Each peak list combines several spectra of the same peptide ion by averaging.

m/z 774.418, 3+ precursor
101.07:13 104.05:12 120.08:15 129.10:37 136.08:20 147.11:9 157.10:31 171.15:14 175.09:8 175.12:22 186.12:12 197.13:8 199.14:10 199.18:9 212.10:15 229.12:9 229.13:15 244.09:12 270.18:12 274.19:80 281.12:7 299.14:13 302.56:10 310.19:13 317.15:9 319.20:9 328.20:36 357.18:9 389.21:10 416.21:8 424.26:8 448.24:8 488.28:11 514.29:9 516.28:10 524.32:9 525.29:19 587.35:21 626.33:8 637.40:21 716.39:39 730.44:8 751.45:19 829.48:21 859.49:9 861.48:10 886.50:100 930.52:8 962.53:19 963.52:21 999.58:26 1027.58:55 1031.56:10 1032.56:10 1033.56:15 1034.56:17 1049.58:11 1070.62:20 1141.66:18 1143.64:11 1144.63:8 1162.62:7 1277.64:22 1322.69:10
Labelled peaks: 147.11 -> y1 +K | 1144.63 -> y11 | 199.14 -> b2 +VV | 1049.58 -> b9 | 129.10 -> y1-H2O | 1031.56 -> b9-H2O | 1032.56 -> b9-NH3 | 171.15 -> a2 | 101.07 -> immonium Q | 120.08 -> immonium F | 136.08 -> immonium Y
Peptide: VVYDFVNVIQGDATLN(+0.98)QALIK, probability 0.45; VVYDFVN(+0.98)VIQGDATLNQALIK, probability 0.10
The peaks do not settle the modification site.

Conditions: The analysed material came from Escherichia coli. Fragmentation | HCD.